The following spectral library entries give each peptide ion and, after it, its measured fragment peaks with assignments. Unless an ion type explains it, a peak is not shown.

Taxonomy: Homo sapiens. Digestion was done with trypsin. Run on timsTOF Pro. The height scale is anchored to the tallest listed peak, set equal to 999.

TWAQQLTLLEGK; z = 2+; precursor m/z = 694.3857
260.140 326 a2
288.136 419 b2
333.178 102 y3
359.171 153 b3
429.231 67 y4-NH3
446.263 230 y4
487.230 82 b4
506.301 158 y9-H2O^2
559.345 210 y5
635.342 104 y11-NH3^2
643.854 65 y11^2
660.395 419 y6
685.373 101 precursor-H2O^2
773.478 389 y7
884.505 149 y8-NH3
901.534 600 y8
924.491 66 b8-H2O
1011.578 72 y9-H2O
1012.562 97 y9-NH3
1029.593 336 y9
1083.597 77 y10-NH3
1100.630 999 y10
Confidence: confident

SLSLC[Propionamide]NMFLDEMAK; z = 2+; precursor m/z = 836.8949
349.190 197 y3
401.240 203 b4
593.259 658 y5
706.342 497 y6
853.414 683 y7
984.452 282 y8
985.464 286 y8+i
1098.487 999 y9
1272.544 533 y10
1472.661 119 y12
Confidence: confident